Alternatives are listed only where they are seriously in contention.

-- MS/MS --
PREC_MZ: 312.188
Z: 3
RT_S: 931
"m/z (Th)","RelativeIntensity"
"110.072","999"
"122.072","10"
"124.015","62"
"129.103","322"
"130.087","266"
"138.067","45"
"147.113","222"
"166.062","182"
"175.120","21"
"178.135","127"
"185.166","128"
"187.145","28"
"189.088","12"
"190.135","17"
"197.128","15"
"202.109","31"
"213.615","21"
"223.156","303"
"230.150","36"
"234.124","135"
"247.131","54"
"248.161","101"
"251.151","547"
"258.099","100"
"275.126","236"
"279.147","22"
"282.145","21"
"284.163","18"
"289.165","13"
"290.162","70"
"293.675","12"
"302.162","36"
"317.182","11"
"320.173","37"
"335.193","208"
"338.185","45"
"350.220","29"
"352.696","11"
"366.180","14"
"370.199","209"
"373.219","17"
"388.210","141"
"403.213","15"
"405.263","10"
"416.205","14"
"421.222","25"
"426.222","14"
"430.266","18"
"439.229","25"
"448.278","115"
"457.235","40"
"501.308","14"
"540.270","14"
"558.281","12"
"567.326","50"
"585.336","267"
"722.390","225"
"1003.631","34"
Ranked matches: {"VLHHLSTK": "99%"}
Molecular formula: C42H71N13O11
Calculated mass: 933.5396 Da
Bonds covered: 6 of 7
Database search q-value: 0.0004
Protein: Cytoplasmic filament protein A (HMPREF9195_01618, A0AA87TEN0)
Observed mass: 933.542 Da
Fragment matches: immonium H 110.072; y1-H2O 129.103; y1-NH3 130.087; y1 147.113; a2 185.166; int(ST) 189.088; int(LH-CO) 223.156; y2-H2O 230.150; int(HH-CO) 247.131; y2 248.161; int(LH) 251.151; int(HH) 275.126; y3-H2O 317.182; int(HLS-H2O) 320.173; y3 335.193; int(HLS) 338.185; b3 350.220; y6-H2O(2+) 352.696; int(LHH) 388.210; y4-H2O 430.266; int(HLST) 439.229; y4 448.278; y5-H2O 567.326; y5 585.336; y6 722.390

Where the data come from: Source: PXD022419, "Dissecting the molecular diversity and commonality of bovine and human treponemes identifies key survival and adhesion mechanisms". The sample: material: cell pellet. Proteolysis: trypsin. The instrument used was Q Exactive.